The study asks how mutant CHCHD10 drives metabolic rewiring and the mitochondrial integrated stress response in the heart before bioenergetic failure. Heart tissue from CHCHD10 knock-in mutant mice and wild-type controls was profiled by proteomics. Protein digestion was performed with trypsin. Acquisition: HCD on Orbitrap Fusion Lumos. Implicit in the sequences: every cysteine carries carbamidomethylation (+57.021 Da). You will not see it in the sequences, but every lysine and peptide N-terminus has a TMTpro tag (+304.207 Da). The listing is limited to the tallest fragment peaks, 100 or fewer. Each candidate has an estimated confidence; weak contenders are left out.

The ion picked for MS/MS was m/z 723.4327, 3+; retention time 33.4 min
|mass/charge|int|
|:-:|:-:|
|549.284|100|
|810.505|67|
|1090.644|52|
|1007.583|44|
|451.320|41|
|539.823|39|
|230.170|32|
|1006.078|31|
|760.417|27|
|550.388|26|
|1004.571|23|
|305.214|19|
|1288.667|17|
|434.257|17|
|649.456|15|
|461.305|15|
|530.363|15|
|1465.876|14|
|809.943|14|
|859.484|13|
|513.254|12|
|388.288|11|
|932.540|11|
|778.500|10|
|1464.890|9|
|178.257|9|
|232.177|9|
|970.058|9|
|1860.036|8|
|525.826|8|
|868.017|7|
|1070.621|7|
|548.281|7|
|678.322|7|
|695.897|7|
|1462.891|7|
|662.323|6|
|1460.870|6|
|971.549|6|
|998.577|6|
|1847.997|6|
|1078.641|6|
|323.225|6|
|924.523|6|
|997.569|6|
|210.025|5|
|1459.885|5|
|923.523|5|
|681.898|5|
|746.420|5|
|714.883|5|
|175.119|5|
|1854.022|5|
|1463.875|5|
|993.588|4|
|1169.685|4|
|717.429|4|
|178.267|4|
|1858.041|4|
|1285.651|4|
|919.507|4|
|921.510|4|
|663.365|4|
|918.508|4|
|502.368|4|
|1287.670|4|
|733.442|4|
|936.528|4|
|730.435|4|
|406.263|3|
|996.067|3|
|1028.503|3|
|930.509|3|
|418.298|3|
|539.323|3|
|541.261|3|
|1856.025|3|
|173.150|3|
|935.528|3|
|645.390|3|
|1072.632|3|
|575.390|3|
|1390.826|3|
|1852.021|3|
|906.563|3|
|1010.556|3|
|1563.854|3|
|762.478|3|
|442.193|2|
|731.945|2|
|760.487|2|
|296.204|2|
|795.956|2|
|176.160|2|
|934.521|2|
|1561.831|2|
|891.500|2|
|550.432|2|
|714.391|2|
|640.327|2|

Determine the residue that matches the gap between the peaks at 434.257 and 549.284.
They sit 115.027 apart, and that matches aspartate (D) (residue mass 115.027).

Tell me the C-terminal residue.
Lysine, i.e. K.

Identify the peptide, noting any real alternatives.
EDPKPSQEVVK
Conf.: 99%

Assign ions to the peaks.
- 305.214: tag ion
- 406.263: a1
- 434.257: b1
- 442.193: internal PSQE
- 451.320: y1
- 502.368: internal PK-CO
- 530.363: internal PK
- 539.823: b4++
- 541.261: internal PSQEV
- 549.284: b2
- 550.388: y2
- 640.327: internal PSQEVV
- 645.390: internal DPK
- 649.456: y3
- 695.897: b7++
- 717.429: precursor-H2O+++
- 760.417: b8++
- 760.487: y4-H2O
- 778.500: y4
- 809.943: b9++
- 810.505: y9++
- 859.484: b10++
- 868.017: y10++
- 906.563: y5
- 971.549: internal PKPSQE
- 993.588: y6
- 1072.632: y7-H2O
- 1078.641: b4
- 1090.644: y7

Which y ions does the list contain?
y1, y2, y3, y4, y5, y6, y7, y9 and y10.

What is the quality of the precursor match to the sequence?
Theoretical m/z 723.4296; mass error +4.3 ppm.

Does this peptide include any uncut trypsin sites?
No site was missed.